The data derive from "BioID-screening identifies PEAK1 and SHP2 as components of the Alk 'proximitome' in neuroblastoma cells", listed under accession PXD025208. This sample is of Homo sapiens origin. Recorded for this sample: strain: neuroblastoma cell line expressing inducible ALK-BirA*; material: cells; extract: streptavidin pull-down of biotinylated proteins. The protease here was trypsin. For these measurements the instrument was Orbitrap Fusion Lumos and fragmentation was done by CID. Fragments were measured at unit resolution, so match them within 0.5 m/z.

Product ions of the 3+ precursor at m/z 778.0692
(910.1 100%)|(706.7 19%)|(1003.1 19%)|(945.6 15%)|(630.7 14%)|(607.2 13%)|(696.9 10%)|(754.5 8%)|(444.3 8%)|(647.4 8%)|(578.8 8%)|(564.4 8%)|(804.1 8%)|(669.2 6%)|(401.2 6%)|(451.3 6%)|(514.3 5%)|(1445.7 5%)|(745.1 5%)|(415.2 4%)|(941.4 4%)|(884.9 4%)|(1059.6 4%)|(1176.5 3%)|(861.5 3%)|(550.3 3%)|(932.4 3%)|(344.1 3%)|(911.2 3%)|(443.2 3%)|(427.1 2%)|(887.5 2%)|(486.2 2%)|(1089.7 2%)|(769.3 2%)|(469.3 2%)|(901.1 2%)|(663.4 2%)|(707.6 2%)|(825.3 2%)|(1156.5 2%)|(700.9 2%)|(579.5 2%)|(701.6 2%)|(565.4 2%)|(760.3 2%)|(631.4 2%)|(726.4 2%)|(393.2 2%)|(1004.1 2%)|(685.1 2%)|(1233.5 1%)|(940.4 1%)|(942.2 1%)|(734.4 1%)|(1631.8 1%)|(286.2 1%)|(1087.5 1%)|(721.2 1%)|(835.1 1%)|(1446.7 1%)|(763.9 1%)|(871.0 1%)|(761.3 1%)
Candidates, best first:
* VDIDAPDVDVHGPDWHLK[TMTpro] | 0.99
Calculated monoisotopic mass: 2331.1820 Da | Mass error: +1.6 ppm | Share of listed intensity explained: 85% | From protein: Neuroblast differentiation-associated protein AHNAK (AHNAK, Q09666) | Taxon: Homo sapiens | Neutral mass: 2331.186 Da
Ion assignments: y1 (451.3); y2 (564.4); y4 (887.5); y4^2 (444.3); y6^2 (550.3); y7^2 (578.8); y8^2 (647.4); y9^2 (696.9); y10^2 (754.5); y11^2 (804.1); y12^2 (861.5); y13^2 (910.1); y13^3 (607.2); y14^2 (945.6); y14^3 (630.7); y15^2 (1003.1); y15^3 (669.2); y16^2 (1059.6); y16^3 (706.7); y17^3 (745.1); b4 (443.2); b5 (514.3); b9 (940.4); b11 (1176.5); b12 (1233.5); b14 (1445.7); b16^2 (884.9); b17^2 (941.4); b17-H2O^2 (932.4); a4 (415.2); a5 (486.2); y2 13C (565.4); b14 13C (1446.7)